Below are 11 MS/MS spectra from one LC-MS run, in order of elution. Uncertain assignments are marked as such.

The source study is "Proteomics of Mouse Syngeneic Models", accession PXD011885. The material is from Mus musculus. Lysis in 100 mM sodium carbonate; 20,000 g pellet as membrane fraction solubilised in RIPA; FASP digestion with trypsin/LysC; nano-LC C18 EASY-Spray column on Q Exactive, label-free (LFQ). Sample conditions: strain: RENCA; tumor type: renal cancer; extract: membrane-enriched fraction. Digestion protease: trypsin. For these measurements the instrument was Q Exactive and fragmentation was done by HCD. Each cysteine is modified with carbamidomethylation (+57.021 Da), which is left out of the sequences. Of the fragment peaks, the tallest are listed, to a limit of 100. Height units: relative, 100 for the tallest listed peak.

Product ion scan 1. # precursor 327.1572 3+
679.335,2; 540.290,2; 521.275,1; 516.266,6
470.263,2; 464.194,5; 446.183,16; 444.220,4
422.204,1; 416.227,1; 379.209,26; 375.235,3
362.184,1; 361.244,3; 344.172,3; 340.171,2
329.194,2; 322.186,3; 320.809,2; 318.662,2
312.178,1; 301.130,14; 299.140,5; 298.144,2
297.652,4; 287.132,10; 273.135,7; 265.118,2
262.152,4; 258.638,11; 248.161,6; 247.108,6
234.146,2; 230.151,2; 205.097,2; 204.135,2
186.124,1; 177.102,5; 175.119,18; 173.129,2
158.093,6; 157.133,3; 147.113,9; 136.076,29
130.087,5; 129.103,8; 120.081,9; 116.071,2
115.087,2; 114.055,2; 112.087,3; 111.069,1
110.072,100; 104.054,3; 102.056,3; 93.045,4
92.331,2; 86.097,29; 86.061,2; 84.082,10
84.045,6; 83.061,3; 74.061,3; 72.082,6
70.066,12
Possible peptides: {"HYYHGFR": "almost certain, 99%"}
Modified residues: none
Chemical formula: C47H58N14O10
Theoretical neutral mass: 978.4460 Da
Species: Mus musculus
Identified fragments: 110.072 = H immonium, 112.087 = R-NH3 immonium, 120.081 = F immonium, 136.076 = Y immonium, 158.093 = y1-NH3, 175.119 = y1, 177.102 = GF-CO internal, 205.097 = GF internal, 258.638 = y4²⁺, 273.135 = a2, 301.130 = b2, 322.186 = y2, 340.171 = y5²⁺, 362.184 = y3-NH3, 379.209 = y3, 446.183 = b3-H2O, 464.194 = b3, 516.266 = y4, 679.335 = y5

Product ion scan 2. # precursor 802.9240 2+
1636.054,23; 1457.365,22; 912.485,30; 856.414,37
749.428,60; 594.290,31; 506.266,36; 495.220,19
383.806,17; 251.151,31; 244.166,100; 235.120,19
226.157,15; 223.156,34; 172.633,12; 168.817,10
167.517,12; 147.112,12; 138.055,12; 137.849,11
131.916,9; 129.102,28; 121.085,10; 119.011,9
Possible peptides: {"HIDEVVYPPPVDPK": "almost certain, 99%"}
Modified residues: none
Chemical formula: C75H113N17O22
Theoretical neutral mass: 1603.8246 Da
Species: Mus musculus
Identified fragments: 129.102 = y1-H2O, 147.112 = y1, 223.156 = a2, 226.157 = y2-H2O, 244.166 = y2, 251.151 = b2, 495.220 = b4, 506.266 = PPPVD internal, 594.290 = b5, 749.428 = y7, 856.414 = b7, 912.485 = y8

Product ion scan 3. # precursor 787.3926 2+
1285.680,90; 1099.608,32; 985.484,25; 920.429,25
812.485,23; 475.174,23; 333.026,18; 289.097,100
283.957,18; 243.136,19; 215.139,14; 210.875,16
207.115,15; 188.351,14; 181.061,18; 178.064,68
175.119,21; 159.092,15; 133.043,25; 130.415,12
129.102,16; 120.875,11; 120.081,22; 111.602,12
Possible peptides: {"CQWSEADAPLAVVK": "about even, 60%", "none of these": "about even, 40%"}
Identified fragments: 129.102 = y1-H2O, 133.043 = a1, 159.092 = W immonium, 289.097 = b2, 475.174 = b3, 812.485 = y8, 1099.608 = y11, 1285.680 = y12

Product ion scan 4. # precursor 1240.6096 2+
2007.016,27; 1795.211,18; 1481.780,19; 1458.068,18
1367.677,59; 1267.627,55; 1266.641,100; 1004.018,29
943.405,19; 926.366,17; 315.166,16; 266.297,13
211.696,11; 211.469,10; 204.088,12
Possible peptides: {"NSLCPSGGNILTPLLQQDCHQK": "about even, 60%", "none of these": "about even, 40%"}
Identified fragments: 315.166 = b3, 926.366 = y7-NH3, 943.405 = y7, 1266.641 = y10, 1367.677 = y11

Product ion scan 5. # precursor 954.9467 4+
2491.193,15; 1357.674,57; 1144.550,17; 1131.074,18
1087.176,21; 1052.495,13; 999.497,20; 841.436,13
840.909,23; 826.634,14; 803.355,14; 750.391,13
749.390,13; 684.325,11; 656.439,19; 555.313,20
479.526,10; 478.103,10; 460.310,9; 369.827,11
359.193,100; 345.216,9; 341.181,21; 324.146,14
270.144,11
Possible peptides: {"SNWGNSQWEGSDAHPILAADWHPELGPDGHPVPATA": "about even, 60%", "none of these": "about even, 40%"}
Identified fragments: 270.144 = PAT internal, 324.146 = WH internal, 341.181 = y4-H2O, 359.193 = y4, 555.313 = y6, 684.325 = y20³⁺, 749.390 = y8, 840.909 = y16²⁺, 1131.074 = y22²⁺, 1357.674 = y14

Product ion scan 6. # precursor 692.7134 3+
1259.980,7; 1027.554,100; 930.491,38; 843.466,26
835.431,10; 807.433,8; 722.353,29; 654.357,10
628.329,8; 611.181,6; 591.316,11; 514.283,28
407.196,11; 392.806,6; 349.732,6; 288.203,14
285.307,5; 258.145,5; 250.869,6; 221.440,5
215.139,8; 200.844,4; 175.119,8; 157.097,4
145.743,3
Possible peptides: {"LTPPPDLAMLPSGGAQLELR": "highly likely, 90%"}
Modified residues: none
Chemical formula: C92H154N24O28S
Theoretical neutral mass: 2075.1085 Da
Species: Mus musculus
Identified fragments: 175.119 = y1, 215.139 = b2, 288.203 = y2, 407.196 = PPPD internal, 514.283 = y10²⁺, 591.316 = PPPDLA internal, 843.466 = y8, 930.491 = y9, 1027.554 = y10

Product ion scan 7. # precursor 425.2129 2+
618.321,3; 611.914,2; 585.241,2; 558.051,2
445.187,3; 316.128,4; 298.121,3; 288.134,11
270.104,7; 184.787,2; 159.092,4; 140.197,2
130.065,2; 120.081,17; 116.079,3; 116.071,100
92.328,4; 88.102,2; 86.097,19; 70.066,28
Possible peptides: {"EWFASLP": "more likely than not, 80%", "none of these": "less likely, 20%"}
Identified fragments: 70.066 = P immonium, 86.097 = L/I immonium, 116.071 = y1, 120.081 = F immonium, 159.092 = W immonium, 288.134 = a2, 298.121 = b2-H2O, 316.128 = b2, 445.187 = b3-H2O

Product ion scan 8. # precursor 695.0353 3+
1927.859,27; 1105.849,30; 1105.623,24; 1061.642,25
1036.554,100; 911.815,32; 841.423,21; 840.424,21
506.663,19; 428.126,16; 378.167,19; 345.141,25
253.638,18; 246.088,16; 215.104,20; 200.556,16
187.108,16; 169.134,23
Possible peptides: {"DVYVITDQIPVFVTMSQK": "about even, 60%", "none of these": "about even, 40%"}
Identified fragments: 187.108 = a2, 215.104 = b2, 345.141 = TDQ internal, 378.167 = b3, 840.424 = y7, 841.423 = y7 M+1, 1036.554 = y9

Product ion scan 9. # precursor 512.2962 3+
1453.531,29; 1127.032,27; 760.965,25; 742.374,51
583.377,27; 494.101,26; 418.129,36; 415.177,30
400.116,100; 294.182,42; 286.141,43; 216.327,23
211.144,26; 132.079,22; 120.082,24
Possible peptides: {"LLWAPLVDAVYFK": "about even, 60%", "none of these": "about even, 40%"}
Identified fragments: 120.082 = F immonium, 286.141 = VDA internal, 294.182 = y2, 742.374 = y6

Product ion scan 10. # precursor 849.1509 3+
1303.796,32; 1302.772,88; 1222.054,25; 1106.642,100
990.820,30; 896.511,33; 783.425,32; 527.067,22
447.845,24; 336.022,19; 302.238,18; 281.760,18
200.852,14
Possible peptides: {"GVILNISSASGMLPVPLLTIYSATK": "about even, 60%", "none of these": "about even, 40%"}
Identified fragments: 783.425 = y7, 896.511 = y8, 1106.642 = y10, 1302.772 = y12

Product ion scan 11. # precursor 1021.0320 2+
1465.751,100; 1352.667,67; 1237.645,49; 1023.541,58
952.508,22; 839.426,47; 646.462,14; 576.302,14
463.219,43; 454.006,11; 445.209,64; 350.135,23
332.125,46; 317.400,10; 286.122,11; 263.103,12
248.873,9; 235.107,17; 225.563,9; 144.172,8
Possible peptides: {"DFSLILDDVAITELSFSR": "almost certain, 99%"}
Modified residues: none
Chemical formula: C92H145N21O31
Theoretical neutral mass: 2040.0415 Da
Species: Mus musculus
Identified fragments: 235.107 = a2, 263.103 = b2, 332.125 = b3-H2O, 350.135 = b3, 445.209 = b4-H2O, 463.219 = b4, 576.302 = b5, 839.426 = y7, 952.508 = y8, 1023.541 = y9, 1237.645 = y11, 1352.667 = y12, 1465.751 = y13